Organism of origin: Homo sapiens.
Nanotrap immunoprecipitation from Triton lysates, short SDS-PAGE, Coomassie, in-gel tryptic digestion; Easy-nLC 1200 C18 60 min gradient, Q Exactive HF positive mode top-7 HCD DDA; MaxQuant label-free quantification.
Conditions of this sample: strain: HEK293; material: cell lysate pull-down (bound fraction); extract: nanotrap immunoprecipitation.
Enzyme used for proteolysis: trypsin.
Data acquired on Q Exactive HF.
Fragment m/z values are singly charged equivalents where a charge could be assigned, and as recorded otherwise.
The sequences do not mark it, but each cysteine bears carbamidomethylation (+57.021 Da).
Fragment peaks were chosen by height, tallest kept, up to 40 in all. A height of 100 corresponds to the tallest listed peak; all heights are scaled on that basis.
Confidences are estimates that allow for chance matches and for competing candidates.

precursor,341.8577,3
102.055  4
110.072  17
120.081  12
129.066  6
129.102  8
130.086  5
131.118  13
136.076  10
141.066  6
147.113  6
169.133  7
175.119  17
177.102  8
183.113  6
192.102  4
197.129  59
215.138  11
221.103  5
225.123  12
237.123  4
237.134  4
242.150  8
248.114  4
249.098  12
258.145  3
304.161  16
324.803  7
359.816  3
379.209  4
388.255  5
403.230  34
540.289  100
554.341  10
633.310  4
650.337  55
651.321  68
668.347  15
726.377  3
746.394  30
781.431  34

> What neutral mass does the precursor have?
With 1.00728 as the proton mass, (m/z − 1.00728) × 3 = 1022.551 Da.

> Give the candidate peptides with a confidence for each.
1. ELLQHVER (high, 99%)

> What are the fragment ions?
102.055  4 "a1+"
110.072  17 "H immonium"
120.081  12 "?"
129.066  6 "?"
129.102  8 "?"
130.086  5 "?"
131.118  13 "?"
136.076  10 "?"
141.066  6 "?"
147.113  6 "?"
169.133  7 "?"
175.119  17 "y1+"
177.102  8 "?"
183.113  6 "?"
192.102  4 "?"
197.129  59 "?"
215.138  11 "a2+"
221.103  5 "?"
225.123  12 "b2-H2O+"
237.123  4 "?"
237.134  4 "internal-HV"
242.150  8 "internal-LQ"
248.114  4 "?"
249.098  12 "?"
258.145  3 "?"
304.161  16 "y2+"
324.803  7 "?"
359.816  3 "?"
379.209  4 "internal-LQH"
388.255  5 "?"
403.230  34 "y3+"
540.289  100 "y4+"
554.341  10 "?"
633.310  4 "?"
650.337  55 "y5-H2O+"
651.321  68 "y5-NH3+"
668.347  15 "y5+"
726.377  3 "?"
746.394  30 "?"
781.431  34 "y6+"